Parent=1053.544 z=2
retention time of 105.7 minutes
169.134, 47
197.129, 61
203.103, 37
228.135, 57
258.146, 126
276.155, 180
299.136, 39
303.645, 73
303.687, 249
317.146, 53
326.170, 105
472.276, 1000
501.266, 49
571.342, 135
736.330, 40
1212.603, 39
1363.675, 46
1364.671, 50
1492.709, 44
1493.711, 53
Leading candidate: TTNLALEYSDQLWVPVEK, 90%
Modifications: none; Calculated monoisotopic mass: 2105.0681 Da; Explained intensity: 84%; Bonds covered: 8 of 17; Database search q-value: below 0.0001; Species: Streptococcus mutans
Peak assignments:
169.134  int VP-CO
197.129  int VP
203.103  b2
228.135  int NL
258.146  y2-H2O
276.155  y2
299.136  b3-H2O
317.146  b3
326.170  int PVE
472.276  y4
501.266  b5
571.342  y5
1363.675  y11
1364.671  y11 M+1
1492.709  y12
1493.711  y12 M+1

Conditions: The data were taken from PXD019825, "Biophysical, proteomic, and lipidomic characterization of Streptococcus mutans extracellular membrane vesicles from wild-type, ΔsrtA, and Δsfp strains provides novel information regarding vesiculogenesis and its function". Source species: Streptococcus mutans serotype C. Proteins were cut into peptides with trypsin. Tandem mass spectra were obtained on Q Exactive HF.